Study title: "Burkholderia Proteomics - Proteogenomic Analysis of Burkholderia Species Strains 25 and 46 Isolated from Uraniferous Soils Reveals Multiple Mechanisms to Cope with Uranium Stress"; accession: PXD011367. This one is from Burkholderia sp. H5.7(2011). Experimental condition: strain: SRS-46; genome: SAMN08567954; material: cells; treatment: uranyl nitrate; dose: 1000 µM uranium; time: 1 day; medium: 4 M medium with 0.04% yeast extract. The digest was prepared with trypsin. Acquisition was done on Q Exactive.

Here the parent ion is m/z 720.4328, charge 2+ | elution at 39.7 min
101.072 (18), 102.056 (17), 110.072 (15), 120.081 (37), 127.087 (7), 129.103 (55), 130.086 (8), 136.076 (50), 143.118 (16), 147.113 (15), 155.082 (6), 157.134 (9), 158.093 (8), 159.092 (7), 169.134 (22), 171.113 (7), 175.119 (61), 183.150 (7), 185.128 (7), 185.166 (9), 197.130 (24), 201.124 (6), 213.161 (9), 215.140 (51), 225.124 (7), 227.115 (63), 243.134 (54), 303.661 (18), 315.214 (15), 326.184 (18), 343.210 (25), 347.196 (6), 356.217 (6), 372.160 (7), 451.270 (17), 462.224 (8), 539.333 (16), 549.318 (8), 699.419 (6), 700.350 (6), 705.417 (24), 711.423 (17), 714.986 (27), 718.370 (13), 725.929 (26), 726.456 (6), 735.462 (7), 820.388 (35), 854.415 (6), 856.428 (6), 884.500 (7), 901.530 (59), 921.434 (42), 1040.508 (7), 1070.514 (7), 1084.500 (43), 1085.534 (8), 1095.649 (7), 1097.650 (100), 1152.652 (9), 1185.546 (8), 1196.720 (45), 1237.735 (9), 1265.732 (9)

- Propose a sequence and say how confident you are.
  SRVPVPVGVGFGIR
Certainty: 99%

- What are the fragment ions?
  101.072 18 unassigned
102.056 17 unassigned
110.072 15 unassigned
120.081 37 imm(F)
127.087 7 unassigned
129.103 55 unassigned
130.086 8 unassigned
136.076 50 unassigned
143.118 16 int(GI-CO)
147.113 15 unassigned
155.082 6 unassigned
157.134 9 unassigned
158.093 8 y1-NH3
159.092 7 unassigned
169.134 22 int(VP-CO)
171.113 7 int(GI)
175.119 61 y1
183.150 7 unassigned
185.128 7 unassigned
185.166 9 unassigned
197.130 24 int(VP)
201.124 6 unassigned
213.161 9 unassigned
215.140 51 unassigned
225.124 7 unassigned
227.115 63 b2-NH3
243.134 54 unassigned
303.661 18 unassigned
315.214 15 a3
326.184 18 b3-NH3
343.210 25 b3
347.196 6 unassigned
356.217 6 unassigned
372.160 7 unassigned
451.270 17 y9++
462.224 8 unassigned
539.333 16 b5
549.318 8 y5
699.419 6 unassigned
700.350 6 unassigned
705.417 24 y7
711.423 17 precursor-H2O++
714.986 27 unassigned
718.370 13 unassigned
725.929 26 unassigned
726.456 6 unassigned
735.462 7 b7
820.388 35 unassigned
854.415 6 unassigned
856.428 6 unassigned
884.500 7 y9-NH3
901.530 59 y9
921.434 42 unassigned
1040.508 7 unassigned
1070.514 7 unassigned
1084.500 43 unassigned
1085.534 8 unassigned
1095.649 7 b11
1097.650 100 y11
1152.652 9 b12
1185.546 8 unassigned
1196.720 45 y12
1237.735 9 unassigned
1265.732 9 b13

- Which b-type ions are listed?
  b3, b5, b7, b11, b12 and b13.